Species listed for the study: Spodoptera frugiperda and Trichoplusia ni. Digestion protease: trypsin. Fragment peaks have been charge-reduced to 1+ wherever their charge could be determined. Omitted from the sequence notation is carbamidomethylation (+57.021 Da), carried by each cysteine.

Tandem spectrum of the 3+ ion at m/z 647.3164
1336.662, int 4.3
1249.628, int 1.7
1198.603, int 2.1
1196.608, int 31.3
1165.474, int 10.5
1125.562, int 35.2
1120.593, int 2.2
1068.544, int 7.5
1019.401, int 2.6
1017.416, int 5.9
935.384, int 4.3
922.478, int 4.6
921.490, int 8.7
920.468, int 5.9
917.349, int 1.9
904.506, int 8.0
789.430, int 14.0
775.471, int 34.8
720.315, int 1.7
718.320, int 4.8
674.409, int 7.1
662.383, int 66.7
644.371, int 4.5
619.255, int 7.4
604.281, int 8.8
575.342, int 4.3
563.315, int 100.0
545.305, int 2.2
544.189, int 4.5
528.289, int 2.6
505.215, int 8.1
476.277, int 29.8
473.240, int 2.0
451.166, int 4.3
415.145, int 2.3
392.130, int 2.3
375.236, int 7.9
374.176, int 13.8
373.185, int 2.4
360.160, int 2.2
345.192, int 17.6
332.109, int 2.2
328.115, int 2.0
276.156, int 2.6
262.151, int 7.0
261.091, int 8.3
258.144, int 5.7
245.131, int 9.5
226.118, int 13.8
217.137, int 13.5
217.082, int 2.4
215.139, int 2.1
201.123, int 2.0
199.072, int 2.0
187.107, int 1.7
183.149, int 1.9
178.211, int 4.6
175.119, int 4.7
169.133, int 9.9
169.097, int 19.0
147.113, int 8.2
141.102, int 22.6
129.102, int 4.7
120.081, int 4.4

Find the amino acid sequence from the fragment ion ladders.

The precursor at m/z 647.3164 with charge 3+ has a neutral mass of 1938.927 Da.

Starting from water plus a proton (19.018), the y series reads from the C-terminus:
y1 175.119: +156.101 = R
y2 262.151: +87.032 = S
y3 375.236: +113.085 = L/I
y5 563.315: +188.079 = a gap (could be G + M, or S + T, in either order)
y6 662.383: +99.068 = V
y7 775.471: +113.088 = L/I
y8 904.506: +129.035 = E
y10 1120.593: +216.087 = a gap (could be D + T, or E + S, in either order)
y11 1249.628: +129.035 = E
y12 1336.662: +87.034 = S
From the last y ion up to MH+: 603.27 = a stretch that the mass alone does not identify

b series, N-terminal residue first, counted from a proton (1.007):
b2 245.131: +244.124 = a gap (could be F + P, or L/I + M, in either order)
b3 374.176: +129.045 = E
b4 505.215: +131.039 = M
b5 604.281: +99.066 = V
b 935.384: +331.103 = a stretch that the mass alone does not identify
b 1165.474: +230.090 = a gap (could be E + T, or M + V, in either order)

Given the precursor mass, the b ion at 935.384 and the y ion at 1120.593 break bonds that are 115.04 apart: D
Given the precursor mass, the b ion at 935.384 and the y ion at 904.506 break bonds that are 101.05 apart: T

Sequence with mass gaps: <gap 244.124>EMVSEDTELV<gap 188.079>LSR. Each L may be isoleucine.

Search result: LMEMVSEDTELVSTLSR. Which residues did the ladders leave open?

LM weighs 244.125, for the gap of 244.124.
ST weighs 188.080, for the gap of 188.079.
Peptide mass: 1938.928 Da (calculated).

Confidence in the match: high
Peak labels: 169.097 (internal VS-H2O), 175.119 (y1), 187.107 (internal VS), 199.072 (internal SE-H2O), 201.123 (internal LS), 215.139 (internal TL), 217.082 (internal SE), 217.137 (a2), 245.131 (b2), 261.091 (internal ME), 262.151 (y2), 332.109 (internal SED), 360.160 (internal EMV), 374.176 (b3), 375.236 (y3), 392.130 (internal MEM), 505.215 (b4), 545.305 (y5-H2O), 563.315 (y5), 604.281 (b5), 644.371 (y6-H2O), 662.383 (y6), 775.471 (y7), 904.506 (y8), 935.384 (b8), 1120.593 (y10), 1165.474 (b10), 1249.628 (y11), 1336.662 (y12)